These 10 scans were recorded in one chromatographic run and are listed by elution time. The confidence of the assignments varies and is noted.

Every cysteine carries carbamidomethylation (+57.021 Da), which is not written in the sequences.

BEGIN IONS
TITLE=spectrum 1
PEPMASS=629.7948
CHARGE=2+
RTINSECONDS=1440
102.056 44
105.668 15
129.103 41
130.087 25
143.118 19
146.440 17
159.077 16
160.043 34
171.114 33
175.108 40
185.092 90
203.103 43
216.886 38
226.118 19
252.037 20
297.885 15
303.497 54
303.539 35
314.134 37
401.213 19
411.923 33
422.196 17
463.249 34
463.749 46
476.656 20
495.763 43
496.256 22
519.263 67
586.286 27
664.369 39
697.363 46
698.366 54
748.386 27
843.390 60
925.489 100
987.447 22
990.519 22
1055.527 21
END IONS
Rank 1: no reliable match

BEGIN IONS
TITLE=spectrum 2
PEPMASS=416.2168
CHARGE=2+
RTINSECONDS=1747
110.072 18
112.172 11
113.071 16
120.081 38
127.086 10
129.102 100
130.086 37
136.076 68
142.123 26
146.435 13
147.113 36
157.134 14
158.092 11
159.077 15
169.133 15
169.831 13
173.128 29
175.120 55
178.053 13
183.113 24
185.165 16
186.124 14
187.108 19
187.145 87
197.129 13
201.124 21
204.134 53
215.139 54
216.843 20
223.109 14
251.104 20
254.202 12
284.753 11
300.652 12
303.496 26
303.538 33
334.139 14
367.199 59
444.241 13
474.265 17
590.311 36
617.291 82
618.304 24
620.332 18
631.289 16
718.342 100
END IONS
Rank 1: ITSYYGK (favoured, 80%)
Fragment matches:
129.102: y1-H2O
718.342: y6
187.145: a2
617.291: y5
136.076: immonium Y
367.199: y3
215.139: b2
204.134: y2
130.086: y1-NH3
147.113: y1
251.104: internal-SY
187.108: y2-NH3
223.109: internal-SY-CO
186.124: y2-H2O
197.129: b2-H2O

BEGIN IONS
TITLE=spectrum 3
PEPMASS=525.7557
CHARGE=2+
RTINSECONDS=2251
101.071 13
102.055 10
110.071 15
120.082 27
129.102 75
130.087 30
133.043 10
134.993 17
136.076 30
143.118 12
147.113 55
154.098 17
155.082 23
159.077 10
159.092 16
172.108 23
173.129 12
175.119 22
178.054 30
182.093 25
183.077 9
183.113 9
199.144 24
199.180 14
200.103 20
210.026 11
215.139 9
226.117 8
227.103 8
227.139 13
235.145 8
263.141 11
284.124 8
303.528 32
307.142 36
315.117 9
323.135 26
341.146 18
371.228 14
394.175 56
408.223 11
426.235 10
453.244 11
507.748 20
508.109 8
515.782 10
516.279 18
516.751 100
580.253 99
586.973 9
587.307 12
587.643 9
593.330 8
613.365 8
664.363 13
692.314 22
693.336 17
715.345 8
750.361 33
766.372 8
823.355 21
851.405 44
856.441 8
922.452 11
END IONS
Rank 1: QAGMFSPANK (favoured, 70%)
Fragment matches:
516.751: prec-H2O²⁺
129.102: y1-H2O
147.113: y1
851.405: y8
130.087: y1-NH3
120.082: immonium F
182.093: b2-H2O
172.108: a2
200.103: b2
516.279: y5
101.071: a1
922.452: y9
183.077: b2-NH3

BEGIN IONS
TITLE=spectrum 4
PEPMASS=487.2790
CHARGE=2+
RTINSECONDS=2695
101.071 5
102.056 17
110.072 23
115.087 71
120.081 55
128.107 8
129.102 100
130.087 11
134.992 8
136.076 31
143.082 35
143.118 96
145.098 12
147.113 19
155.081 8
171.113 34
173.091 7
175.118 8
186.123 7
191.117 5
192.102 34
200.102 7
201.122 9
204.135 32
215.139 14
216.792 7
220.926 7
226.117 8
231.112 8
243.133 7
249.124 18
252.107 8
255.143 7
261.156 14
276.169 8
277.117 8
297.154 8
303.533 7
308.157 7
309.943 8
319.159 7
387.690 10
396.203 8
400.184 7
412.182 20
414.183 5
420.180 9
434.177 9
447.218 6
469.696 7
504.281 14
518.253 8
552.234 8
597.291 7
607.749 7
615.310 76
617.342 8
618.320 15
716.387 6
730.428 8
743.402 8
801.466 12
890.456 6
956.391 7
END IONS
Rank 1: ATAIEEIVK (favoured, 65%)
Fragment matches:
129.102: y1-H2O
615.310: b6
147.113: y1
102.056: immonium E
801.466: y7
145.098: a2
130.087: y1-NH3
617.342: y5
730.428: y6
226.117: b3-H2O
155.081: b2-H2O
173.091: b2
597.291: b6-H2O

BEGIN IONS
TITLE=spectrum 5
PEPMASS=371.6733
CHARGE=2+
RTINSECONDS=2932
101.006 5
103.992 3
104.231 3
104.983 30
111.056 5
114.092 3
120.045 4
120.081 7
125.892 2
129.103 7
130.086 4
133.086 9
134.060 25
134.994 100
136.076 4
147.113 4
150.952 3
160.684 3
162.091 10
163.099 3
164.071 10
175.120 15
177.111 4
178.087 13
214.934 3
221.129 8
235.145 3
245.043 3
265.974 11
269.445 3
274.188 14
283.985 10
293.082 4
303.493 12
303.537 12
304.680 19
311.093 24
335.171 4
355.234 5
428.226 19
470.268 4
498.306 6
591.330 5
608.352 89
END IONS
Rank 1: not identified

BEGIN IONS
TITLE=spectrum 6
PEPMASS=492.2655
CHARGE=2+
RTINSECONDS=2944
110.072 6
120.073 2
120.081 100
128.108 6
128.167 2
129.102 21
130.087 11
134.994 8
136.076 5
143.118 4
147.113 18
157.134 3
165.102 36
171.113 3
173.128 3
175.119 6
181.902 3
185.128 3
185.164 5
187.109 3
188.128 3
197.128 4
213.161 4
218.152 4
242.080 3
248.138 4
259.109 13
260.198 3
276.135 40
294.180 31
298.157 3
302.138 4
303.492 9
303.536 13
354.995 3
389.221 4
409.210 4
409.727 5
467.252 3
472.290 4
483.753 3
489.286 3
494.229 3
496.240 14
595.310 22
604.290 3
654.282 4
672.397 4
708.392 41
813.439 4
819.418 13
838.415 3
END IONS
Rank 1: no reliable match

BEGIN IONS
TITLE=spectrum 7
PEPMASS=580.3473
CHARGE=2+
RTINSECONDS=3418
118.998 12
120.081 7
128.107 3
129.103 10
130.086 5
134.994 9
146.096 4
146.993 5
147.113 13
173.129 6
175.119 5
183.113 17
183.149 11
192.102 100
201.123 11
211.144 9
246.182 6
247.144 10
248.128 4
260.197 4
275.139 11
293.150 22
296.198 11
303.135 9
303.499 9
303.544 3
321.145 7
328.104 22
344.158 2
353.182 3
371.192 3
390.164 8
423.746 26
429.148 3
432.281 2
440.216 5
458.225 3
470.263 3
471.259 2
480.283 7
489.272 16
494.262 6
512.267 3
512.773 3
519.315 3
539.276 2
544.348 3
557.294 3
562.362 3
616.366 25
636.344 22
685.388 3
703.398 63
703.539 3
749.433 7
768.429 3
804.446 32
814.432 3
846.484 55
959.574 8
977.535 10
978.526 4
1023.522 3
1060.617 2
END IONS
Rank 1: VTLPIFNTVR (secure, 98%)
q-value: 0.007 | Stretches of unproven order: N7-V9
Fragment matches:
846.484: y7
423.746: y7²⁺
636.344: y5
183.113: b2-H2O
489.272: y4
296.198: b3-H2O
201.123: b2
959.574: y8
749.433: y6
120.081: immonium F
480.283: y8²⁺
173.129: a2
175.119: y1
768.429: b7-NH3
1060.617: y9
471.259: y4-H2O

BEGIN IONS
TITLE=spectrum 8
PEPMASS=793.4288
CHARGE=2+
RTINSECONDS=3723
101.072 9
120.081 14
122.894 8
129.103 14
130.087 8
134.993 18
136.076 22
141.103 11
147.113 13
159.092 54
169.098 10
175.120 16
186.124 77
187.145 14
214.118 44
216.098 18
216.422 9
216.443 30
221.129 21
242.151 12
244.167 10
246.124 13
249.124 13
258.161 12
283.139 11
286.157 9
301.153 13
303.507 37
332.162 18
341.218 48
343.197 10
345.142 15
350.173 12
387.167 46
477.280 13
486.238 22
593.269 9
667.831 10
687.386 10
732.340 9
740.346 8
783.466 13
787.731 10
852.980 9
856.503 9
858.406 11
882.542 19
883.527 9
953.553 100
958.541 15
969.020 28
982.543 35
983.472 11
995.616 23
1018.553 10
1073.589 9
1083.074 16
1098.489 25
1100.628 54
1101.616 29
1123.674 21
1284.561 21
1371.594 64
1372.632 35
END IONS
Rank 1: AEWVFPAVQNLVGR (favoured, 70%)
Fragment matches:
953.553: y9
159.092: immonium W
1100.628: y10
387.167: b3
486.238: b4
175.120: y1
120.081: immonium F
477.280: y9²⁺
101.072: immonium Q
856.503: y8

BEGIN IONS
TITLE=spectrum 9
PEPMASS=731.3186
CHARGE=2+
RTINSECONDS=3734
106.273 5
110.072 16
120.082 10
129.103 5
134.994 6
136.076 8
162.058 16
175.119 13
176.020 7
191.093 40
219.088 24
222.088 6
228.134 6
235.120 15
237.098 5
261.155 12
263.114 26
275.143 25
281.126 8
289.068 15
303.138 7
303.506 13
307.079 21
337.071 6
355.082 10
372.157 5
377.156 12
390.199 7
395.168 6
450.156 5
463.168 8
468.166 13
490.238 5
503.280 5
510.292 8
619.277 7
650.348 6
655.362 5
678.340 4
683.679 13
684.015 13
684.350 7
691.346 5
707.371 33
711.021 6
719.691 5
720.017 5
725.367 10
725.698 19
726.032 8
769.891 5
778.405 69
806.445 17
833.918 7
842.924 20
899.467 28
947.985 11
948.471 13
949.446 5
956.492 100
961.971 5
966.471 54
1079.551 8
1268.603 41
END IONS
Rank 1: none found

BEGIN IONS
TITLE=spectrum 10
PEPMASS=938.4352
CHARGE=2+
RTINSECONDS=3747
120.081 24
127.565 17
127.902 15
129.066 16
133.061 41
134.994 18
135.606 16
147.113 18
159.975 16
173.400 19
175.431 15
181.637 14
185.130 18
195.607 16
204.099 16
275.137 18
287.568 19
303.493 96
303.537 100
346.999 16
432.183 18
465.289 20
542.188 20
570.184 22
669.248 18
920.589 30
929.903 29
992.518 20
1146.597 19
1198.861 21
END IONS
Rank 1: no confident match

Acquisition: The sample was prepared from Cohnella sp. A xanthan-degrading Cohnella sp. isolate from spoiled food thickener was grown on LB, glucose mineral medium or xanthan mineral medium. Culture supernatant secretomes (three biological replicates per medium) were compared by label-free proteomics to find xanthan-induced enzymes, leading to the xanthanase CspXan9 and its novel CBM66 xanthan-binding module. Recorded for this sample: strain: 56 VKM B-36720; genome: JAZDQE000000000; material: culture supernatant (secretome); extract: in-gel tryptic digest. Protease used: trypsin. The measurements used Q Exactive HF as the mass spectrometer and HCD for fragmentation.